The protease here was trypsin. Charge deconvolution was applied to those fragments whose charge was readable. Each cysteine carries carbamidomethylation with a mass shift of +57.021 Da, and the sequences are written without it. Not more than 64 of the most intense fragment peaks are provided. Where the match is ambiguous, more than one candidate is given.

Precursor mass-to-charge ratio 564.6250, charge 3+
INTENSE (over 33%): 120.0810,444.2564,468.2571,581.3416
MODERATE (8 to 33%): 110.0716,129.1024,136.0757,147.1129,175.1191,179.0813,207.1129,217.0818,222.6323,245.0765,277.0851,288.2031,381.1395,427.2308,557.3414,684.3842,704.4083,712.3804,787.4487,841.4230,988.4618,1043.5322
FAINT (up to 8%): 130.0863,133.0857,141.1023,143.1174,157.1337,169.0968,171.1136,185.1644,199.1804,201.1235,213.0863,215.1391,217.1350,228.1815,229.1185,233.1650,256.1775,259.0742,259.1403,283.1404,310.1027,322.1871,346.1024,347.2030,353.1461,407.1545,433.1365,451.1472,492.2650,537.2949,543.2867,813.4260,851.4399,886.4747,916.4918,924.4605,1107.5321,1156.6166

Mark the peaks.
120.0810 (b2-NH3++); 141.1023 (int PA-CO); 169.0968 (int PA); 175.1191 (y1+); 201.1235 (int DL-CO); 213.0863 (int PD); 222.6323 (y4++); 228.1815 (a2+); 229.1185 (int DL); 256.1775 (b2+); 259.0742 (int EM[Oxidation]-H2O); 259.1403 (y2-NH3+); 277.0851 (int EM[Oxidation]); 347.2030 (y3+); 427.2308 (y4-NH3+); 444.2564 (y4+); 468.2571 (b4+); 557.3414 (y5+); 581.3416 (b5+); 684.3842 (a6+); 704.4083 (y6+); 712.3804 (b6+); 787.4487 (y7-CH4SO+); 813.4260 (a7+); 841.4230 (b7+); 851.4399 (y7+); 916.4918 (y8-CH4SO+); 924.4605 (b8-CH4SO+); 988.4618 (b8+)

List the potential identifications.
RVPDLMEM[Oxidation]FLPATR
P(correct): 0.99

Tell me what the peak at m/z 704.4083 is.
You are looking at y6+ at m/z 704.4083, which corresponds to the last 6 residues (FLPATR), charge 1+.

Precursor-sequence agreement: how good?
The theoretical m/z is 564.6251, which gives an error of -0.2 ppm.

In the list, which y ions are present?
y1, y3, y4, y5, y6 and y7.